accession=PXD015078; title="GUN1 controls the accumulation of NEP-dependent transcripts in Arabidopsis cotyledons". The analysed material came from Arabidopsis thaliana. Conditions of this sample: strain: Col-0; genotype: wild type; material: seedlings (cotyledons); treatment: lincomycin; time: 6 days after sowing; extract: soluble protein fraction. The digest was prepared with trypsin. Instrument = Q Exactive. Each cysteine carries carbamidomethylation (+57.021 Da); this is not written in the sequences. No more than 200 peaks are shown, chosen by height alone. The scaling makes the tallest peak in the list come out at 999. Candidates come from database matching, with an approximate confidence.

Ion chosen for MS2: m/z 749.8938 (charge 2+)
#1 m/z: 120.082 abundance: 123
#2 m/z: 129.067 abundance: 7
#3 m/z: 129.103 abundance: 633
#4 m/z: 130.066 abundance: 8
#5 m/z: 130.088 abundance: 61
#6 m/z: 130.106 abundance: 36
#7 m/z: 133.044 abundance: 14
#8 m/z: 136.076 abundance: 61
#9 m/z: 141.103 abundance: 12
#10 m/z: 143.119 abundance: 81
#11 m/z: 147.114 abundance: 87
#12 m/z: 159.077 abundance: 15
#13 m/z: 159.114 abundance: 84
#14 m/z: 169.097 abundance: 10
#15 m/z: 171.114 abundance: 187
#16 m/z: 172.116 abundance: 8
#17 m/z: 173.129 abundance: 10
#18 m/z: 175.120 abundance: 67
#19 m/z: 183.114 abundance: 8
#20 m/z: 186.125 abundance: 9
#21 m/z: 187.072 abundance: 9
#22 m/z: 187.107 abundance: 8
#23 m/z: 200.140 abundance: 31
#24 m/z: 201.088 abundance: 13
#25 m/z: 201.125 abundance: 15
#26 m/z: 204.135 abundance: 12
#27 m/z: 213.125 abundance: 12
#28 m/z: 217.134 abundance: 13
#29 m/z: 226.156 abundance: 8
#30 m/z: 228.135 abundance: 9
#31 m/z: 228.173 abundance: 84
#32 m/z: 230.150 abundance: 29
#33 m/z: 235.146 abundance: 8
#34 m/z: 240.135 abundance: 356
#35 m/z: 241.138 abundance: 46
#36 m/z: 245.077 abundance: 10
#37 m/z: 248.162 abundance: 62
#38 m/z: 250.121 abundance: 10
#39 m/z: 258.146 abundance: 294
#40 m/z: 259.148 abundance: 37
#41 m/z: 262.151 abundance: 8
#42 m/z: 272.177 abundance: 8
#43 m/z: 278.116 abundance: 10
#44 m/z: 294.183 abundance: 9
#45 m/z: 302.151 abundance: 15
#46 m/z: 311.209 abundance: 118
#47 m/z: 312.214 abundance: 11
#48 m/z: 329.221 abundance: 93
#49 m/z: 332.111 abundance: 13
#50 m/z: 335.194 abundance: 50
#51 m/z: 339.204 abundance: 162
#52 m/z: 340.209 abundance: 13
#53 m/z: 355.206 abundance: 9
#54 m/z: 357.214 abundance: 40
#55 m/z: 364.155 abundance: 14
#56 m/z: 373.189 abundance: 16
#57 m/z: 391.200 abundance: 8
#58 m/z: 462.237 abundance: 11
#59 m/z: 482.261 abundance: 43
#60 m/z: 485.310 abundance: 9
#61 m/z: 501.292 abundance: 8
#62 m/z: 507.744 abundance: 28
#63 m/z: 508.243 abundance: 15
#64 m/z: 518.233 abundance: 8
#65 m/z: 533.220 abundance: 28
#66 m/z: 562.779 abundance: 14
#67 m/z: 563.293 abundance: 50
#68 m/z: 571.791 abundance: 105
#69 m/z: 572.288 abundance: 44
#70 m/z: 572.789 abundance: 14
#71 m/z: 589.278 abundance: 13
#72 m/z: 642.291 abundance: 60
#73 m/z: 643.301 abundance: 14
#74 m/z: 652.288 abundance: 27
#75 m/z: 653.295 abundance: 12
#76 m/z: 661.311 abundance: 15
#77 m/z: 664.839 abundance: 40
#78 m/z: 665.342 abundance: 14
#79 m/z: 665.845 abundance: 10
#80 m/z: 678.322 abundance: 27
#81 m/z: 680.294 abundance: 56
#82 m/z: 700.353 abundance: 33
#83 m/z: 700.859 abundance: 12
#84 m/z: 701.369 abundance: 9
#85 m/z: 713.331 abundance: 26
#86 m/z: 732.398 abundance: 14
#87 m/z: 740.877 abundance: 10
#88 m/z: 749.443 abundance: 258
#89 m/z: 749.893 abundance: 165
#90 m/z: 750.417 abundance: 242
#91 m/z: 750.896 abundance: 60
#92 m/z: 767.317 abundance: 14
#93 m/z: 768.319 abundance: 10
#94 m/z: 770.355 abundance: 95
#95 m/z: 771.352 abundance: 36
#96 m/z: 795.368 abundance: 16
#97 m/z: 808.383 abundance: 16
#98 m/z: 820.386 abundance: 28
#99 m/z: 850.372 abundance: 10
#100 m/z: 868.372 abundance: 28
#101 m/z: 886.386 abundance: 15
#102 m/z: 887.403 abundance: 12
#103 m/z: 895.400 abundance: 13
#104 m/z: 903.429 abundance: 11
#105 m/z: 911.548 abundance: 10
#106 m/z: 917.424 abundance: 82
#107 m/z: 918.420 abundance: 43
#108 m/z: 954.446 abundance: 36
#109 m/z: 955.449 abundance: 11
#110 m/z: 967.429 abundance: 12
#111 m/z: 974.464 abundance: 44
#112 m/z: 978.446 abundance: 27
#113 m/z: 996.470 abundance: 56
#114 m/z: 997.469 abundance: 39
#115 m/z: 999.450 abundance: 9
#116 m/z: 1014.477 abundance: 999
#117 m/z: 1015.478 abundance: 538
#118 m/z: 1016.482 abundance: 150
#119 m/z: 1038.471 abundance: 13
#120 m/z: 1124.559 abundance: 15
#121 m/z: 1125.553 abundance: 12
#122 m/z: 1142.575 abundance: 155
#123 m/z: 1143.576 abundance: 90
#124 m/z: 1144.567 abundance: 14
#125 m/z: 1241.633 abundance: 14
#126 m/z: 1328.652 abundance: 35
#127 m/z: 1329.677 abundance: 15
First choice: VASVKPFGACFSTK (confident, 99%)
Modifications: only the fixed ones | Mass error: +5.4 ppm | Explained intensity: 78%
Fragment annotation: imm F 120.082, internal GA 129.067, y1-H2O 129.103, y1-NH3 130.088, y1-H2O 13C 130.106, imm C(cam) 133.044, a2 143.119, y1 147.114, internal AS 159.077, internal SV-CO 159.114, internal SV-H2O 169.097, b2 171.114, b2 13C 172.116, internal SV 187.107, internal KP 226.156, internal VK 228.173, a3 230.150, b3-H2O 240.135, b3-H2O 13C 241.138, y2 248.162, b3 258.146, b3 13C 259.148, internal PFG 302.151, a4 329.221, y3 335.194, b4-H2O 339.204, b4-H2O 13C 340.209, b4 357.214, internal PFGA 373.189, y4 482.261, b5 485.310, y9^2 507.744, y9^2 13C 508.243, internal PFGAC 533.220, y10-H2O^2 562.779, y10^2 571.791, y10^2 13C 572.288, y10^2 13C2 572.789, y5 642.291, y12^2 664.839, y12^2 13C 665.342, y12^2 13C2 665.845, internal PFGACF 680.294, y13^2 700.353, y13^2 13C 700.859, y6 713.331, p-H2O^2 740.877, p^2 749.893, y7 770.355, y7 13C 771.352, y8 917.424, y8 13C 918.420, y9-H2O 996.470, y9-H2O 13C 997.469, y9 1014.477, y9 13C 1015.478, y9 13C2 1016.482, y10-H2O 1124.559, y10-H2O 13C 1125.553, y10 1142.575, y10 13C 1143.576, y11 1241.633, y12 1328.652